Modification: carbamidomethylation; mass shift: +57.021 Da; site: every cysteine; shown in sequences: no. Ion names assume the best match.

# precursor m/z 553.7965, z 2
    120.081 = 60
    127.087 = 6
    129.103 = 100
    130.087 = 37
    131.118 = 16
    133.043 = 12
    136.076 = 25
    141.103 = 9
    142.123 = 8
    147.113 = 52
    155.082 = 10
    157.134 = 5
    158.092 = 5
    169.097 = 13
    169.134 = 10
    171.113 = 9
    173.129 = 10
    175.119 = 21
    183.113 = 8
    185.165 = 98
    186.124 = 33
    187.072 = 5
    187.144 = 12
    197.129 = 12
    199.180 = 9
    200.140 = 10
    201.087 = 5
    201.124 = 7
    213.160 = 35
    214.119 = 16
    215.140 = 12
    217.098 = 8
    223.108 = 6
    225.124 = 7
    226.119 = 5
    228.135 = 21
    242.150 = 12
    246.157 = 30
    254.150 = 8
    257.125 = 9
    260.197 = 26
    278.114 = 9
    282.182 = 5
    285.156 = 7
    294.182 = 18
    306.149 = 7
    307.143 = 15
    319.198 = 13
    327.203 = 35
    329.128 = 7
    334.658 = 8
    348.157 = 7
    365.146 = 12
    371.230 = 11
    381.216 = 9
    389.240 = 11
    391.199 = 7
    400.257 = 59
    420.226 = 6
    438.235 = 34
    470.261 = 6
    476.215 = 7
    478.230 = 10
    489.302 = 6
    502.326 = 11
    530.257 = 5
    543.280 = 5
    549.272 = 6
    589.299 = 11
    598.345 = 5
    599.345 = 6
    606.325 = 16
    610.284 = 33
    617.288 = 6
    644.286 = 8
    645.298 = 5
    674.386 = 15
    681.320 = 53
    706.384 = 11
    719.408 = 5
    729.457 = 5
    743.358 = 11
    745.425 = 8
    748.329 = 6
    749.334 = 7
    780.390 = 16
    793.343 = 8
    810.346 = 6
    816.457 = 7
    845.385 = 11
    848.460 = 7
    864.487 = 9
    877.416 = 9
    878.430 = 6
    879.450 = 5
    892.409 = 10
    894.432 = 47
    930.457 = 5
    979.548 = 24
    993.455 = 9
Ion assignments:
- 147.113: y1 +K
- 294.182: y2 +F
- 381.216: y3 +S
- 438.235: y4 +G
- 610.284: y6 +GD
- 681.320: y7 +A
- 780.390: y8 +V
- 894.432: y9 +N
- 213.160: b2 +VI
- 327.203: b3 +N
- 129.103: y1-H2O
- 130.087: y1-NH3
- 420.226: y4-H2O
- 185.165: a2
- 228.135: VAG internal
- 285.156: NVA internal
- 120.081: imm(F)
Top hit: VINVAGDGSFK
Confidence: 0.99
Could also be: none found
Modifications: none; Elemental formula: C49H79N13O16; Monoisotopic mass: 1105.5768 Da; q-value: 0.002; Observed mass: 1105.578 Da
Likely also present: KSYNIIELK (2+), giving y2 260.197, y3 389.240, y4 502.326, b5 606.325, b6 719.408, y8 979.548

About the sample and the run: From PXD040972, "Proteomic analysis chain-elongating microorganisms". The peptides result from digestion with trypsin. MS2 spectra: HCD, acquired on Q Exactive.